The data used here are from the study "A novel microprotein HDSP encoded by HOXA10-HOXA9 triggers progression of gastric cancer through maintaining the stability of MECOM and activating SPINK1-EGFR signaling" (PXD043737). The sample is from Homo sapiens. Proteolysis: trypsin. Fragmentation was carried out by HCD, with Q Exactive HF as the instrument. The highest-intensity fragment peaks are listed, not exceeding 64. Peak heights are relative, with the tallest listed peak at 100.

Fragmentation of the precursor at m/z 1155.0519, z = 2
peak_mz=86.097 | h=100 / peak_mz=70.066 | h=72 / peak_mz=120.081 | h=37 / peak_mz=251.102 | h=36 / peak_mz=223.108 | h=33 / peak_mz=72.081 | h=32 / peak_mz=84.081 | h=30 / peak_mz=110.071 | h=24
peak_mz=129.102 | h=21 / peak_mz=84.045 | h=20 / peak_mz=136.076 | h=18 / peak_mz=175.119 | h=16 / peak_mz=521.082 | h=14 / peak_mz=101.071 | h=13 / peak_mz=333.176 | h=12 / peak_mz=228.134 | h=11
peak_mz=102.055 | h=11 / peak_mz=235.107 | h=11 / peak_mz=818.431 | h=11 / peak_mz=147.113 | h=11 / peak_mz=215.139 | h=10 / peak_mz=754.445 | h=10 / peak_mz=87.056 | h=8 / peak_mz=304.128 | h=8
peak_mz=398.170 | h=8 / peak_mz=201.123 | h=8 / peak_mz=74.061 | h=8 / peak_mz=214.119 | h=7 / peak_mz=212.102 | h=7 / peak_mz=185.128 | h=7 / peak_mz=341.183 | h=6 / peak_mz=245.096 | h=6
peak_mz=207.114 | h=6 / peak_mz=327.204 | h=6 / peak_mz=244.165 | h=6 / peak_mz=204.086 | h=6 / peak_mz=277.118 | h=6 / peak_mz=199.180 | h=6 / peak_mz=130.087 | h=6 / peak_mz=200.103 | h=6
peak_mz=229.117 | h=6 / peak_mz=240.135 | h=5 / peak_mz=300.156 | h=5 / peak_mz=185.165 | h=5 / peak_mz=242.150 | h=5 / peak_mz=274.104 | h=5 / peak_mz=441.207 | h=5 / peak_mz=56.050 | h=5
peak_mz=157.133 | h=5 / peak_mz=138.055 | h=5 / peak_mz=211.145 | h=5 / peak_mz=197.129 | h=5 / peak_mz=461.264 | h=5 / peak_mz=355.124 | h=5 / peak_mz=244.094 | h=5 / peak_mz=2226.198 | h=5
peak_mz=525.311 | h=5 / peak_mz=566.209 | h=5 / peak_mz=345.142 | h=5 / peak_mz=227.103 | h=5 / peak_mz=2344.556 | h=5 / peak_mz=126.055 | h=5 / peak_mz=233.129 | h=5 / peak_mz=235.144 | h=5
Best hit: SYFSSFTDDIISQPM[Oxidation]LKGEK, 0.90
Formula: C103H157N23O35S | Bond coverage: 6 of 19 | Protein match: Mitochondrial import receptor subunit TOM70 (TOMM70, O94826) | Residues whose order the peaks leave open: S1-Y2, S4-Q13, P14-L16, G18-E19
Fragment ions: 147.113 y1; 333.176 y3; 461.264 y4; 818.431 y7; 251.102 b2; 398.170 b3; 129.102 y1-H2O; 130.087 y1-NH3; 754.445 y7-CH4SO; 223.108 a2; 201.123 IS internal; 207.114 FS-CO internal; 229.117 DI internal; 235.107 FS internal; 245.096 PM[Oxidation] internal; 70.066 imm P; 74.061 imm T; 84.045 imm E-H2O; 84.081 imm K-NH3; 86.097 imm L/I; 101.071 imm Q; 102.055 imm E; 120.081 imm F; 136.076 imm Y